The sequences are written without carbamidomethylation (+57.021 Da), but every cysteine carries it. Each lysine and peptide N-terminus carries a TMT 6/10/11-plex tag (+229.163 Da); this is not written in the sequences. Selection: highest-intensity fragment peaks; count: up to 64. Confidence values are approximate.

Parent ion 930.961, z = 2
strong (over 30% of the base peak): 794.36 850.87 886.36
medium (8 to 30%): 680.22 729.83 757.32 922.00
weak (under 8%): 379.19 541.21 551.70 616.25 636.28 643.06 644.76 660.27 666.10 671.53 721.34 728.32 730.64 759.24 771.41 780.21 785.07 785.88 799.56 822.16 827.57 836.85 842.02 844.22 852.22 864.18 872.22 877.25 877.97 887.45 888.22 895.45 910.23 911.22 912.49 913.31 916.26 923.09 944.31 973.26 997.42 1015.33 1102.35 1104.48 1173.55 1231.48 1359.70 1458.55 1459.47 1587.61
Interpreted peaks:
mz,ion
888.22,y9+
1104.48,y11+ +SE
757.32,b5+
973.26,b7+ +SE
1102.35,b8+ +E
551.70,b8++
1231.48,b9+ +E
616.25,b9++
644.76,b10++ +G
1359.70,b11+ +A
680.22,b11++
1458.55,b12+ +V
729.83,b12++
1587.61,b13+ +E
794.36,b13++
850.87,b14++ +L
886.36,b15++ +A
922.00,precursor-H2O++
1459.47,b12+ isotope
Peptide call: ANRADSEEEGAVELAA
Reliability: 0.99
Cleavages seen: 10 of 15
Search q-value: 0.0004
Organism: Mus musculus
Precursor neutral mass: 1859.907 Da
Residues whose order the peaks leave open: A1-D5, S6-E7

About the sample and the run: The analysed material came from Mus musculus. Enzyme used for proteolysis: trypsin. These are CID spectra. Fragment masses are of low resolution, good to about 0.5 m/z.